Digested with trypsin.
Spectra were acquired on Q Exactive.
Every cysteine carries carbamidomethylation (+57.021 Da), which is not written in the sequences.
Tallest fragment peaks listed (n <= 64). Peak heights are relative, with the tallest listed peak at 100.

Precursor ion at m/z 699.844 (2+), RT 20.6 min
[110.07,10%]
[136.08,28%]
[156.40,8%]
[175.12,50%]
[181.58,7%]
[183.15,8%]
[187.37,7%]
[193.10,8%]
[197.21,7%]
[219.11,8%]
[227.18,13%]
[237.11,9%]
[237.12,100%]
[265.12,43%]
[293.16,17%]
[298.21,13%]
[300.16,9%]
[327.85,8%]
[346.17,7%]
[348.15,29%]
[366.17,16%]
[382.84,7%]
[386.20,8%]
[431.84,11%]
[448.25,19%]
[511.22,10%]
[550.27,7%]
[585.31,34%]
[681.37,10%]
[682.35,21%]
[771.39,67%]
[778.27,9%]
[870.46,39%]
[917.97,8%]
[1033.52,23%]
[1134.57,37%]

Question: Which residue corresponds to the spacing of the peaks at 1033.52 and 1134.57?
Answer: The observed gap, 101.05, agrees with the residue mass of threonine (T), 101.05.

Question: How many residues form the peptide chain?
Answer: Residue count: 11.

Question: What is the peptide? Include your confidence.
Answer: TYTYVWHATTR
ID confidence: 99%

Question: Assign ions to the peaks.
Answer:
- 175.12: y1 +R
- 448.25: y4 +ATT
- 585.31: y5 +H
- 293.16: y5^2
- 771.39: y6 +W
- 386.20: y6^2
- 870.46: y7 +V
- 1033.52: y8 +Y
- 1134.57: y9 +T
- 265.12: b2 +TY
- 366.17: b3 +T
- 348.15: b3-H2O
- 511.22: b4-H2O
- 237.12: a2
- 550.27: int(TYVW)
- 110.07: Imm-H
- 136.08: Imm-Y